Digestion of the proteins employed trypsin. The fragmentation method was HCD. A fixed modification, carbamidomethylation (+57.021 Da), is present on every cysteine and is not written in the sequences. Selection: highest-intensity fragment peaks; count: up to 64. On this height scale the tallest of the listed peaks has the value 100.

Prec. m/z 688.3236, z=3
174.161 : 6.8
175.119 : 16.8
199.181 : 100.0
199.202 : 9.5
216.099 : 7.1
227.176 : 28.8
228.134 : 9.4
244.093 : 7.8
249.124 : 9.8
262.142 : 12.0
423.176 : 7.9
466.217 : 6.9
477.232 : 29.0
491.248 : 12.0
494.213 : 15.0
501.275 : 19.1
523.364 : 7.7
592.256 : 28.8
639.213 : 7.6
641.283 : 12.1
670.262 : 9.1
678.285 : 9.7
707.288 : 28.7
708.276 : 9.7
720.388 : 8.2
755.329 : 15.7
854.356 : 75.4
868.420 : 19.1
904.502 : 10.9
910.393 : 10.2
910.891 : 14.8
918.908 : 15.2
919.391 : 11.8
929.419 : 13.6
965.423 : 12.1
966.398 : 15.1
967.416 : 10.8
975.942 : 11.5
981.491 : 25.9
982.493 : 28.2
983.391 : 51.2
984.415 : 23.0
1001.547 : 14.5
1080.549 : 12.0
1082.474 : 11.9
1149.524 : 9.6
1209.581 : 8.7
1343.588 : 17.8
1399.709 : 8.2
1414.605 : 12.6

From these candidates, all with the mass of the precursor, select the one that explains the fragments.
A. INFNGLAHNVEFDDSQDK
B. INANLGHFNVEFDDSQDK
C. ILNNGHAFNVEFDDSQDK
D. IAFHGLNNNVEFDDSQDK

Candidate C. Matched b and y ion counts: 12 for A, 14 for B, 16 for C and 11 for D.

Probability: 0.99
Assigned peaks: a2 = 199.181; int SQ = 216.099; b2 = 227.176; int LN = 228.134; int QD = 244.093; y2 = 262.142; int NNGH = 423.176; y4 = 477.232; b9++ = 491.248; y5 = 592.256; y6 = 707.288; b7 = 720.388; y7 = 854.356; y16-NH3++ = 910.393; y16-NH3++ 13C = 910.891; y16++ = 918.908; b9 = 981.491; b9 13C = 982.493; y8 = 983.391; b10 = 1080.549; y9 = 1082.474; b11 = 1209.581; y11 = 1343.588; y12 = 1414.605